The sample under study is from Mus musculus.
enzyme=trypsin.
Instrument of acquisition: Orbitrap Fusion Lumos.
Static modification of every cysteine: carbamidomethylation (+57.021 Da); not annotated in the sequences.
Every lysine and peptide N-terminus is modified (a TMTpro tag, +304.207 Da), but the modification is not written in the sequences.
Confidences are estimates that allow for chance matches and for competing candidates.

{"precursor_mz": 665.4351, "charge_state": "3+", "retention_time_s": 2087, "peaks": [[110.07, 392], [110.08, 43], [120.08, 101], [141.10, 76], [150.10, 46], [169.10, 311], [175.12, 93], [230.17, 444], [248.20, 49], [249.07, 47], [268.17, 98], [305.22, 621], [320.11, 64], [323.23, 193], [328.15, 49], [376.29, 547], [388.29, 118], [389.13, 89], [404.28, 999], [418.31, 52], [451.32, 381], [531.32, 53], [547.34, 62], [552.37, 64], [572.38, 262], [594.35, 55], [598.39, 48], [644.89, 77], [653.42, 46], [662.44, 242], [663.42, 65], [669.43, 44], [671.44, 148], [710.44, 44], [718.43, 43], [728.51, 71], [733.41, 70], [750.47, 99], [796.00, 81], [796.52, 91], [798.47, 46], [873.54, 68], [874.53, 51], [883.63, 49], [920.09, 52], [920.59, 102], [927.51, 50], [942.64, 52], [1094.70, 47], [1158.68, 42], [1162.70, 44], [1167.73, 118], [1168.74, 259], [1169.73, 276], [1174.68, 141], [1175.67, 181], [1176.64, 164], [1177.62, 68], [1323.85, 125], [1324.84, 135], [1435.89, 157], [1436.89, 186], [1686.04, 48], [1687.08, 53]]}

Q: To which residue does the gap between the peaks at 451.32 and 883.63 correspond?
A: That is a gap of 432.31, so it matches lysine (K) with a TMTpro tag (residue mass 432.30).

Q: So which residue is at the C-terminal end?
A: Lysine, i.e. K.

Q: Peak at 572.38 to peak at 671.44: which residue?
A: The spacing of 99.06 matches valine (V), whose residue mass is 99.07.

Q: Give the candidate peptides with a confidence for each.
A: VPAVPETLKK (prob. 0.99)

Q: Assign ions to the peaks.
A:
* 268.17 = int. PAV
* 305.22 = whole tag
* 328.15 = int. PET
* 376.29 = a1
* 404.28 = b1
* 451.32 = y1
* 572.38 = b3
* 662.44 = y6++
* 671.44 = b4
* 796.00 = y9++
* 873.54 = int. PETLK
* 883.63 = y2
* 1323.85 = y6

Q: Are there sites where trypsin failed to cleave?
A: Yes; the enzyme missed 1, after K9.